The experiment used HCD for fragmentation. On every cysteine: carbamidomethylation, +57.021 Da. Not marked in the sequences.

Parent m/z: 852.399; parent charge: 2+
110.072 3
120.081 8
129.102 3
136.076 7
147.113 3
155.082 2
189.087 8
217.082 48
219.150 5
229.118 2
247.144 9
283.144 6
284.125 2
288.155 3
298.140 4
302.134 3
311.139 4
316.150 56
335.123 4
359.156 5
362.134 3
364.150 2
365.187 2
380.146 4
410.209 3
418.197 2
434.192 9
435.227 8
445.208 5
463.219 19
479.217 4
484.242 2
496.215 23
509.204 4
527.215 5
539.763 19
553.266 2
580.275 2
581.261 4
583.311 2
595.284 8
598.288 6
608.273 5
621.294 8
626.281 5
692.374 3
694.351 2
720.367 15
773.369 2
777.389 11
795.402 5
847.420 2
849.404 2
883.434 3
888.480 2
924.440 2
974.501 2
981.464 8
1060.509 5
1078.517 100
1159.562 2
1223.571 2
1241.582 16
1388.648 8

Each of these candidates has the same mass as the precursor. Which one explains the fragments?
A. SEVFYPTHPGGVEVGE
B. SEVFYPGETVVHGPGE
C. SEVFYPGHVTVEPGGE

B, that is, SEVFYPGETVVHGPGE. Matching the b and y ions to the spectrum gives 10 for A, 17 for B and 12 for C.

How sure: very high, 99%
Identified fragments: 302.134 is y3 +PGE; 359.156 is y4 +G; 496.215 is y5 +H; 595.284 is y6 +V; 694.351 is y7 +V; 795.402 is y8 +T; 924.440 is y9 +E; 981.464 is y10 +G; 1078.517 is y11 +P; 539.763 is y11++; 1241.582 is y12 +Y; 621.294 is y12++; 1388.648 is y13 +F; 217.082 is b2 +SE; 316.150 is b3 +V; 463.219 is b4 +F; 626.281 is b5 +Y; 284.125 is y3-H2O; 777.389 is y8-H2O; 1060.509 is y11-H2O; 1223.571 is y12-H2O; 298.140 is b3-H2O; 445.208 is b4-H2O; 608.273 is b5-H2O; 189.087 is a2; 288.155 is a3; 435.227 is a4; 598.288 is a5; 155.082 is internal PG; 219.150 is internal VF-CO; 229.118 is internal EV; 247.144 is internal VF; 283.144 is internal FY-CO; 311.139 is internal FY; 410.209 is internal VFY; 484.242 is internal PGETV; 583.311 is internal PGETVV; 110.072 is H immonium; 120.081 is F immonium; 136.076 is Y immonium